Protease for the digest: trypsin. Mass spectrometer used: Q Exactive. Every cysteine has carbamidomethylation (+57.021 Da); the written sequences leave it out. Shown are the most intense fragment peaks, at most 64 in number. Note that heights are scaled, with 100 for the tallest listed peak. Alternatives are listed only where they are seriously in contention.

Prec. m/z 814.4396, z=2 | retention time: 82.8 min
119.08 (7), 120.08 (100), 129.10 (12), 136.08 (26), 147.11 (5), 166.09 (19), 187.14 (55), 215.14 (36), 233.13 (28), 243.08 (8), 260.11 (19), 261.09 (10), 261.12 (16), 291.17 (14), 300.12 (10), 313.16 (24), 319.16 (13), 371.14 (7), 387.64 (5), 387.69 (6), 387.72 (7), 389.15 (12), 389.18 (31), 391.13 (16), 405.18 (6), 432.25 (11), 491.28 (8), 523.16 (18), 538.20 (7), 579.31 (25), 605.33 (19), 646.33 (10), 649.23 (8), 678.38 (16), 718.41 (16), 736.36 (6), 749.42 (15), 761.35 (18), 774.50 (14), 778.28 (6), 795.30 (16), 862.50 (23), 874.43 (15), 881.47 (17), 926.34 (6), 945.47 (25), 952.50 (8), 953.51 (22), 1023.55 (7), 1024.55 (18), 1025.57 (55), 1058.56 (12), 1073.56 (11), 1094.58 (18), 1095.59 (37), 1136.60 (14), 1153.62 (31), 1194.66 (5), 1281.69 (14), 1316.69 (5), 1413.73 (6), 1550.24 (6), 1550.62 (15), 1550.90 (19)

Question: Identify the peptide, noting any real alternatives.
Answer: LTPYQYLAVFIGDK (confidence 99%)

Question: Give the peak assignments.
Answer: y1+ 147.11 | y3+ 319.16 | y4+ 432.25 | y5+ 579.31 | y6+ 678.38 | y7+ 749.42 | y8+ 862.50 | y9+ 1025.57 | y10+ 1153.62 | y11+ 1316.69 | y12+ 1413.73 | b2+ 215.14 | y1-H2O+ 129.10 | y10-NH3+ 1136.60 | a2+ 187.14 | int(PYQ) 389.18 | int(PYQYLA) 736.36 | imm F 120.08 | imm Y 136.08

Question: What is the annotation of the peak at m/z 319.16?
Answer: m/z 319.16 is labelled y3+, which refers to the last 3 residues (GDK), charge 1+.

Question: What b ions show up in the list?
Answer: b2.